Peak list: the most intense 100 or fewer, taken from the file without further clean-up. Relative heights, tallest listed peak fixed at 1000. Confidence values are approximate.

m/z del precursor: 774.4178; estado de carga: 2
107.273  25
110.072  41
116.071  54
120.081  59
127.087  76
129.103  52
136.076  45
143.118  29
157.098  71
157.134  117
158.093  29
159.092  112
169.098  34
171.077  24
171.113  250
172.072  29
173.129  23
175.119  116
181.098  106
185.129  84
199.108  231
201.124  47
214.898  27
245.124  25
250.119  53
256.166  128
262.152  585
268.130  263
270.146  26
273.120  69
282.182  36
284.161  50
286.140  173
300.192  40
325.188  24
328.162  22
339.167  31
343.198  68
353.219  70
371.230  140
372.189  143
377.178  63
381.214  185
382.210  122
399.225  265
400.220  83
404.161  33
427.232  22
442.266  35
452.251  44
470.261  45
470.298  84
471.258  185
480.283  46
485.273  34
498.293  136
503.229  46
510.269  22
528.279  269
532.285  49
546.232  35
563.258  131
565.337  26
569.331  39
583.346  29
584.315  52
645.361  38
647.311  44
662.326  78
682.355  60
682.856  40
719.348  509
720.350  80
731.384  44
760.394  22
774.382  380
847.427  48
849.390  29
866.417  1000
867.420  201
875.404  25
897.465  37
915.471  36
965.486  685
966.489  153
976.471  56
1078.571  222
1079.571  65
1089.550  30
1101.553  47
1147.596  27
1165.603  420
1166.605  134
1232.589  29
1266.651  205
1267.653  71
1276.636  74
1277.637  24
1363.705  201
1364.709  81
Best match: IAPTSLVFGVWDSR [very high, 99%]
Mods: none
Theoretical neutral mass: 1546.8144 Da
Mass error: +4.3 ppm
Bond coverage: 12 of 13
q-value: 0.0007
Source protein: CRISPR-associated protein Csb1 (csb, A0A0S4KVR9)
Position in protein: 144-157
Taxon: Candidatus Nitrospira
Precursor neutral mass: 1546.821 Da
Residues the ladder does not order: I1-A2
Fragment assignments: y7 at 866.417, y8 at 965.486, y2 at 262.152, y6 at 719.348, y10 at 1165.603, int(PTSL) at 399.225, int(PTS-H2O) at 268.130, int(PT-CO) at 171.113, int(PT) at 199.108, y9 at 1078.571, y11 at 1266.651, y7 13C at 867.420, y12 at 1363.705, int(PTS) at 286.140, y8 13C at 966.489, int(PTSLV) at 498.293, y10 13C at 1166.605, y4 at 563.258, a2 at 157.134, y1 at 175.119, immonium W at 159.092, int(PT-H2O) at 181.098, b2 at 185.129, y12 13C at 1364.709, y6 13C at 720.350, y5 at 662.326, int(GV) at 157.098, y11 13C at 1267.653, y9 13C at 1079.571, y3 at 377.178, y12++ at 682.355, immonium F at 120.081, int(GV-CO) at 129.103, int(SL) at 201.124, b5 at 470.261, b5-H2O at 452.251, int(SLV) at 300.192, y12++ 13C at 682.856, int(PTSLVF) at 645.361, b3 at 282.182, y4-NH3 at 546.232, a5 at 442.266, int(AP) at 169.098, y1-NH3 at 158.093, b6 at 583.346, y7-NH3 at 849.390, y10-H2O at 1147.596, b6-H2O at 565.337, int(APT) at 270.146, y2-NH3 at 245.124, int(SL-CO) at 173.129

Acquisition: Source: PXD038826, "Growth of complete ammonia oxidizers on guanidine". Organism: Candidatus Nitrospira inopinata. Proteomics of the comammox bacterium Nitrospira inopinata grown on guanidine or ammonium as sole substrate. The design compares protein expression between the two substrate treatments, with replicate cultures. Enzyme: trypsin. Instrument and fragmentation method: Q Exactive HF, HCD.